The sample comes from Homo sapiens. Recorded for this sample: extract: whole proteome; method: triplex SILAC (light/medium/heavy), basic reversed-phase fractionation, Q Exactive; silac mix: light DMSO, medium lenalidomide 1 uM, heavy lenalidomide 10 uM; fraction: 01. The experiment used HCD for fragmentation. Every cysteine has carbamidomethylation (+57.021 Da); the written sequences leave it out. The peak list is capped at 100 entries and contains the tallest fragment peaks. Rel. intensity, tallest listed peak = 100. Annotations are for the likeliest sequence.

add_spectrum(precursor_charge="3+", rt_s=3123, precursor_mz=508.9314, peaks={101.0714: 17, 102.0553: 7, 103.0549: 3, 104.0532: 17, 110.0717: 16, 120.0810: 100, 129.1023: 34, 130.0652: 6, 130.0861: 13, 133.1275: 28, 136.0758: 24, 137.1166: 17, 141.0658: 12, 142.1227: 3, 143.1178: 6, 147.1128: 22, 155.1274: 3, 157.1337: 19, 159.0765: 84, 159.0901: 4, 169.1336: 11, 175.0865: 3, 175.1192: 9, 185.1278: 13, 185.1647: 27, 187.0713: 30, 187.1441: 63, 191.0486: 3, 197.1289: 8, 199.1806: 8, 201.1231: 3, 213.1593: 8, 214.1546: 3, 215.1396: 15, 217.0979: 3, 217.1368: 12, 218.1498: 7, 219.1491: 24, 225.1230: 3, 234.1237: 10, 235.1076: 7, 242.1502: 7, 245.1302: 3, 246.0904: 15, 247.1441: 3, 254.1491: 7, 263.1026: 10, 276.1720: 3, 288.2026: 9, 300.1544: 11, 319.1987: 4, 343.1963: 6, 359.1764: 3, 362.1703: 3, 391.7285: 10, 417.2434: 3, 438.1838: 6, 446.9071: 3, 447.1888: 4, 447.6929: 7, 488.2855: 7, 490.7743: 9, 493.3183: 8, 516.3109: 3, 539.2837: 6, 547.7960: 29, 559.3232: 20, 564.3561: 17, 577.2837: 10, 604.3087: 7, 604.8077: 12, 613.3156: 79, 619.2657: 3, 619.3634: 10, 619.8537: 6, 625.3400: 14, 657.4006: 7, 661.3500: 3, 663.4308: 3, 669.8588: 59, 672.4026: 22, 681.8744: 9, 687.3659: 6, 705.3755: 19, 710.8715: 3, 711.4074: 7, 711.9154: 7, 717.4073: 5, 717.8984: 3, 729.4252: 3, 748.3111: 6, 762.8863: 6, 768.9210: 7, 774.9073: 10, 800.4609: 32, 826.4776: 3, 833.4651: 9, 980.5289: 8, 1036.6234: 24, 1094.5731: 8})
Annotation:
- y1 +K, 147.1128
- y2 +A, 218.1498
- y3 +T, 319.1987
- y5 +EE, 577.2837
- y6 +K, 705.3755
- y7 +K, 833.4651
- y7 2+, 417.2434
- y8 +F, 980.5289
- y8 2+, 490.7743
- y9 +N, 1094.5731
- y9 2+, 547.7960
- y10 2+ +M, 613.3156
- y11 2+ +I, 669.8588
- y11 3+, 446.9071
- b2 +DA, 187.0713
- b3 +I, 300.1544
- y1-H2O, 129.1023
- y1-NH3, 130.0861
- y2-NH3, 201.1231
- y6-H2O, 687.3659
- y10-H2O 2+, 604.3087
- y10-NH3 2+, 604.8077
- y11-NH3 2+, 661.3500
- a2, 159.0765
- prec 2+, 762.8863
- int. AI-CO, 157.1337
- int. AI, 185.1278
- int. IM-CO, 217.1368
- int. IM, 245.1302
- int. MN, 246.0904
- int. FK, 276.1720
- int. IMN, 359.1764
- imm(E), 102.0553
- imm(M), 104.0532
- imm(F), 120.0810
Peptide matches:
  DAIMNFKKEETAK | firm
Modifications: none
Molecular formula: C66H109N17O22S
Theoretical neutral mass: 1523.7654 Da
Order taken from the database: D1-A2